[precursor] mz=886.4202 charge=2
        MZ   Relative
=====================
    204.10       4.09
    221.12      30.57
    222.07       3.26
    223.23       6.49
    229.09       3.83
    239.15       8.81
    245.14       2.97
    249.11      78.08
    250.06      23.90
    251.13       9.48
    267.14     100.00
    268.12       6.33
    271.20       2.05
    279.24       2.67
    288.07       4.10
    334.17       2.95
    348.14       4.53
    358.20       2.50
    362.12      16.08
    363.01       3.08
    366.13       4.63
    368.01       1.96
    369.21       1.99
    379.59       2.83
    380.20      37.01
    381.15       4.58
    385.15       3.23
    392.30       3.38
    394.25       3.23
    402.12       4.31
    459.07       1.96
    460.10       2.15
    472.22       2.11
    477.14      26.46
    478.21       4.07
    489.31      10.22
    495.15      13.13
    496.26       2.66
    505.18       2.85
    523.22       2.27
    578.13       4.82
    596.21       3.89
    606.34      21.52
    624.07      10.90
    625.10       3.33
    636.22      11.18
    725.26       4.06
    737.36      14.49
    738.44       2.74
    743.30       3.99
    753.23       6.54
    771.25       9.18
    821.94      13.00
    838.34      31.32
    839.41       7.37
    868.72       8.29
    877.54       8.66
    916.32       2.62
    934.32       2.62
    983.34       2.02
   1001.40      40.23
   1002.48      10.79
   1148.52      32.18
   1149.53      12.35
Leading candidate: EHLDEFYTTFSNIR
Match probability: 99%
Modifications: none | Mass error: +2.6 ppm | From protein: Homoserine O-acetyltransferase (metAA, P54167) | Protein positions: 83-96 | Measured neutral mass: 1770.826 Da | Order taken from the database: I13-R14
Identified fragments: 267.14 b2; 249.11 b2-H2O; 1001.40 y8; 380.20 b3; 1148.52 y9; 838.34 y7; 477.14 b4-H2O; 362.12 b3-H2O; 737.36 y6; 495.15 b4; 821.94 y13++; 1149.53 y9 M+1; 636.22 y5; 624.07 b5; 1002.48 y8 M+1; 489.31 y4; 771.25 b6; 239.15 a2; 877.54 prec-H2O++; 839.41 y7 M+1; 753.23 b6-H2O; 381.15 b3 M+1; 402.12 y3; 288.07 y2; 478.21 b4-H2O M+1; 743.30 a6; 596.21 a5; 625.10 b5 M+1; 385.15 y3-NH3; 363.01 b3-H2O M+1; 738.44 y6 M+1; 496.26 b4 M+1; 934.32 b7; 916.32 b7-H2O; 472.22 y4-NH3; 271.20 y2-NH3; 983.34 y8-H2O

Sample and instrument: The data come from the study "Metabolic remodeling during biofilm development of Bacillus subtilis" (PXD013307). The sample was taken from Bacillus subtilis subsp. subtilis NCIB 3610 = ATCC 6051 = DSM 10. Sample details: strain: NCIB 3610; material: pellicle biofilm cells; time: 32 h. The digestion used trypsin. The spectra were recorded with HCD fragmentation. Expect fragment mass errors of up to 0.5 m/z.